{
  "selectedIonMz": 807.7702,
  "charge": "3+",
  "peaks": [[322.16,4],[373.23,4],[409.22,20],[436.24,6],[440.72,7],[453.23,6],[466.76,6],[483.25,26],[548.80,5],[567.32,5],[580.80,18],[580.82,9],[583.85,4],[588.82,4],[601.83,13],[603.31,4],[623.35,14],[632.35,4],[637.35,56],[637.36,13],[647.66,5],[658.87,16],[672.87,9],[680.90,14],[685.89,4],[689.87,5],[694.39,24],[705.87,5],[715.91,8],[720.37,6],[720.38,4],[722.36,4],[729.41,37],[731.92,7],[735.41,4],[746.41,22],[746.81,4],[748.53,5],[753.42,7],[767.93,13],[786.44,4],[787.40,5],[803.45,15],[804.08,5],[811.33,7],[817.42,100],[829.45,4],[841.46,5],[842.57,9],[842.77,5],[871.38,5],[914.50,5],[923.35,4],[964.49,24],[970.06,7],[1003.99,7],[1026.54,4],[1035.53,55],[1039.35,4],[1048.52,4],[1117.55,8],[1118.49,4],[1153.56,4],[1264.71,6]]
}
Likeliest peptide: LAAPIHPDVVM[+15.9949]LIAFPGDILM[+15.9949]R (prob. 90%)
Calculated monoisotopic mass: 2420.2960 Da; Bonds covered: 8 of 21; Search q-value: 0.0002; Observed mass: 2420.289 Da; Order not shown by the fragments: L1-V9, V10-M11, G17-L20, M21-R22
Peak identities: 817.42 y7, 1035.53 y9, 729.41 b14^2+, 964.49 y8, 409.22 y7^2+, 637.36 b12^2+, 580.82 b11^2+, 720.37 y6, 914.50 b9, 786.44 prec-64^3+, 1026.54 y18-17^2+, 322.16 y2

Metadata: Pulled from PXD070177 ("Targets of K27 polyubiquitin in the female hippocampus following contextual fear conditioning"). The material is from Rattus norvegicus. Experimental condition: strain: Sprague-Dawley; material: dorsal hippocampus CA1; extract: K27 polyubiquitin immunoprecipitation; sex: female. Proteins were digested with trypsin. Measurements were performed with Bruker Daltonics timsTOF series as the instrument.